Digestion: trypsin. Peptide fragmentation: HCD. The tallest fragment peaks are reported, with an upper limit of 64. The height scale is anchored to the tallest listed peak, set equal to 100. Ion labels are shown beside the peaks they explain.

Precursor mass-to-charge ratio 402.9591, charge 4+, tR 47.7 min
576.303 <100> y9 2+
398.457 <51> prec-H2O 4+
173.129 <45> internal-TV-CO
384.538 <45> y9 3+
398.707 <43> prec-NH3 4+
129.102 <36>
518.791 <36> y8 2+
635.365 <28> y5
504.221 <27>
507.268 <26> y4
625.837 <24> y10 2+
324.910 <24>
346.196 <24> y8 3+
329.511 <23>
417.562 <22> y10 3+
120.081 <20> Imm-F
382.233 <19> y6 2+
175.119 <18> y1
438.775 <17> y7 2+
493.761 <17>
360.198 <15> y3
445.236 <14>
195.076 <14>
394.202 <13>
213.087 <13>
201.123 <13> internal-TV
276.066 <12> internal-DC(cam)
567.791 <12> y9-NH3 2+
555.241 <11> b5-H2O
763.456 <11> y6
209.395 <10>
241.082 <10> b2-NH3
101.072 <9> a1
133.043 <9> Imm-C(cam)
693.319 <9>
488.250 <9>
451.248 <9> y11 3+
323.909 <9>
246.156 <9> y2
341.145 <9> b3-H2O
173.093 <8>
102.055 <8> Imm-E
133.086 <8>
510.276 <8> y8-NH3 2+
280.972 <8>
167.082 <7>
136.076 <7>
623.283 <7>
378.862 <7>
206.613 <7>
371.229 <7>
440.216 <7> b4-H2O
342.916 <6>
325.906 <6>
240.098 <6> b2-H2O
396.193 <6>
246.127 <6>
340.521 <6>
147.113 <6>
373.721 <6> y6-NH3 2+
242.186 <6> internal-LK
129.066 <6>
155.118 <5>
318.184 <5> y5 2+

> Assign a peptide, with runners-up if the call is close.
* QETVDC(cam)LKKFNAR (secure)

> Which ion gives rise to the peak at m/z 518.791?
At m/z 518.791 the ion is y8 2+, which denotes the last 8 residues (CLKKFNAR), charge 2+.

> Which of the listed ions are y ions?
y1, y2, y3, y4, y5, y6, y7, y8, y9, y10 and y11.